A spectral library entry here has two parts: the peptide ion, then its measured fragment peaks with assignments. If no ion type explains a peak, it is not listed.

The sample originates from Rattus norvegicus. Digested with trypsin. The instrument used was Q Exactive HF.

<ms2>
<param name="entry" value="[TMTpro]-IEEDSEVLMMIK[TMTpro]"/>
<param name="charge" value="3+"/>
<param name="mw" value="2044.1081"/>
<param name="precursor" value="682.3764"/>
<mz_values>199.0712 217.0818 217.1367 235.0931 245.1316 263.0883 305.2141 390.3037 418.2982 451.3196 547.3408 564.4036 676.3832 695.4442 773.4005 791.4100 826.4839 860.4312 878.4415 939.5684 979.4882 989.4740 1007.4847 1088.5428 1106.5533 1219.6377 1350.6768</mz_values>
<intensity_values>7 3 5 3 3 2 4 1 9 52 8 40 8 27 1 25 17 20 17 5 6 22 100 1 49 12 2</intensity_values>
<ion>"internal SE-18" "internal SE" "internal LM-28" "internal MM-28" "internal LM" "internal MM" "tag ion" "a1" "b1" "y1" "b2" "y2" "b3" "y3" "b4-18" "b4" "y4" "b5-18" "b5" "y5" "a6" "b6-18" "b6" "b7-18" "b7" "b8" "b9"</ion>
</ms2>
Match confidence: 0.99

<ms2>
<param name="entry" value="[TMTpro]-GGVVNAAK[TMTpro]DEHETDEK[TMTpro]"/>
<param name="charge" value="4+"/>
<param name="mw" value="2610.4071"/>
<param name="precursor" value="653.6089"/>
<mz_values>110.0712 249.0984 267.1089 305.2146 419.2574 451.3197 490.3306 518.3259 580.3624 617.3943 619.3717 695.3889 731.4375 748.4115 796.4373 802.4745 873.5131 907.4747 925.4796 1062.5389 1173.5702 1191.5801 1305.8129 1420.8408 1521.8884 1549.8824 1658.9486 1686.9421 1738.9066 1798.9515 1809.9479 1815.9845 1995.0272 2032.0553 2611.4160</mz_values>
<intensity_values>61 8 16 14 11 26 10 49 33 39 7 33 31 9 70 20 8 8 43 30 10 13 16 71 17 100 21 43 10 20 10 27 13 23 98</intensity_values>
<ion>"immonium H" "internal EH-18" "internal EH" "tag ion" "b2" "y1" "a3" "b3" "y2" "b4" "internal AK[TMTpro]D" "y3" "b5" "internal AK[TMTpro]DE" "y4" "b6" "b7" "y5-18" "y5" "y6" "y7-18" "y7" "b8" "b9" "a10" "b10" "a11" "b11" "y9" "b12-17" "y10" "b12" "y12" "b14" "parent"</ion>
</ms2>
Match confidence: 0.99

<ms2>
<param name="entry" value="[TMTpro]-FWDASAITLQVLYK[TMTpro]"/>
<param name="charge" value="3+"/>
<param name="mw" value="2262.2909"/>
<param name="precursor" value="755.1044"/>
<mz_values>136.0755 187.1439 197.1282 200.1391 215.1388 228.1341 242.1497 268.1654 286.1760 305.2142 341.2180 343.1973 442.2650 451.3195 452.2823 614.3827 638.3618 709.4574 727.4669 753.3885 824.4254 826.5350 883.4626 893.4465 911.4573 937.5673 954.5008 954.5936 964.4841 982.4944 1067.5837 1067.6780 1077.5681 1095.5789 1168.7271 1178.6154 1196.6259 1291.7000 1309.7114 1419.7559 1437.7725 1536.8364</mz_values>
<intensity_values>4 12 8 5 14 4 8 11 3 5 3 8 2 49 11 85 12 1 68 41 40 30 4 70 56 7 6 12 60 100 3 3 1 42 3 64 49 12 3 2 2 5</intensity_values>
<ion>"immonium Y" "internal IT-28" "internal IT-18" "internal QV-28" "internal IT" "internal QV" "internal LQ" "internal AIT-18" "internal AIT" "tag ion" "internal LQV" "internal TLQ" "internal TLQV" "y1" "b1" "y2" "b2" "y3-18" "y3" "b3" "b4" "y4" "a5" "b5-18" "b5" "y5-17" "a6" "y5" "b6-18" "b6" "a7" "y6" "b7-18" "b7" "y7" "b8-18" "b8" "b9-18" "b9" "b10-18" "b10" "b11"</ion>
</ms2>
Match confidence: 0.99

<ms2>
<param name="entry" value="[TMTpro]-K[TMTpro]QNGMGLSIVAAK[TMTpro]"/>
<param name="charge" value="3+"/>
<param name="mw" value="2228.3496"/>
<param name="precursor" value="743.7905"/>
<mz_values>305.2144 451.3200 522.3572 593.3945 692.4630 805.5472 892.5790 1036.6387 1139.6855 1167.6801 1224.7028 1309.7922 1337.7860 1407.7955 1424.8188 1509.9095 1519.8920 1537.9047 1636.9775 1708.0203</mz_values>
<intensity_values>22 100 29 46 37 10 19 10 11 16 34 13 42 22 76 11 31 29 24 11</intensity_values>
<ion>"tag ion" "y1" "y2" "y3" "y4" "y5" "y6" "b4" "a5" "b5" "b6" "a7" "b7" "b8-17" "b8" "a9" "b9-18" "b9" "b10" "b11"</ion>
</ms2>
Match confidence: 0.98

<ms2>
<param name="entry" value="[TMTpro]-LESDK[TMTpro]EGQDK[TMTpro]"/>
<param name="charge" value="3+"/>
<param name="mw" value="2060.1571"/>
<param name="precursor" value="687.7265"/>
<mz_values>305.2143 390.3036 418.2983 451.3197 547.3405 566.3465 634.3730 694.4054 749.3999 751.4269 862.4583 880.4692 1181.7020 1310.7461 1312.7716 1495.8243 1514.8306 1610.8510 1643.8708</mz_values>
<intensity_values>60 20 49 100 43 37 15 14 95 76 15 37 16 48 81 31 41 98 48</intensity_values>
<ion>"tag ion" "a1" "b1" "y1" "b2" "y2" "b3" "y3" "b4" "y4" "y5-18" "y5" "b5" "b6" "y6" "b8" "y8" "b9" "y9"</ion>
</ms2>
Match confidence: 0.99